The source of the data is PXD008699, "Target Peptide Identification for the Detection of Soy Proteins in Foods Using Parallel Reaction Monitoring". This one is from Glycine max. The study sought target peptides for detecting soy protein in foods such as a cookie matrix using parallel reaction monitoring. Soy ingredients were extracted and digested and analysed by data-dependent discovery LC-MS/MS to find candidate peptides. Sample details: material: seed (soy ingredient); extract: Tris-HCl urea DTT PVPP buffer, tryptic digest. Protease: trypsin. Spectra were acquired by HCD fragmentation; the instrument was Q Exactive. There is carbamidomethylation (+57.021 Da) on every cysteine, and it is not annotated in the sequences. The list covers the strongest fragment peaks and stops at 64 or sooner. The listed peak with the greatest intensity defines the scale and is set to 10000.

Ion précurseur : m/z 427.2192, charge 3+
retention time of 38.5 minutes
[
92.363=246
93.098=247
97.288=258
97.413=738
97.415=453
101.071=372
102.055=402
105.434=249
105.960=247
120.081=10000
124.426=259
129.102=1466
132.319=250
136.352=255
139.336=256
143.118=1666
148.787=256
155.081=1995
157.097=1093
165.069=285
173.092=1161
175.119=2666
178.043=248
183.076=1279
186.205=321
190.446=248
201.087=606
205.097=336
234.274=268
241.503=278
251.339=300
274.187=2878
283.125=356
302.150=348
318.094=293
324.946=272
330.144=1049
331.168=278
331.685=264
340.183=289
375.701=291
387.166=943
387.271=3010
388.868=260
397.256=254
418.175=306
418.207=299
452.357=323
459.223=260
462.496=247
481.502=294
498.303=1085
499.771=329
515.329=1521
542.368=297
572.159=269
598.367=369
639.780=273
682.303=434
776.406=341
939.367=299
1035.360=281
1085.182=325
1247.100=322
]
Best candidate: EAFGVNM(ox)QIVR (0.99)
Mods: oxidation on M7; Calculated monoisotopic mass: 1278.6391 Da; Error: -2.6 ppm; Explained intensity: 66%; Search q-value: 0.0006; Neutral mass: 1278.636 Da; Residues the ladder does not order: E1-A2, F3-V5
Assignments:
101.071,imm. Q
102.055,a1
120.081,imm. F
129.102,int. GV-CO
157.097,int. GV
173.092,a2
175.119,y1
183.076,b2-H2O
201.087,b2
205.097,int. FG
274.187,y2
330.144,b3-H2O
331.685,y5++
387.166,b4-H2O
387.271,y3
418.175,int. GVNM(ox)
418.207,int. FGVN
498.303,y4-NH3
515.329,y4
598.367,y5-CH4SO
776.406,y6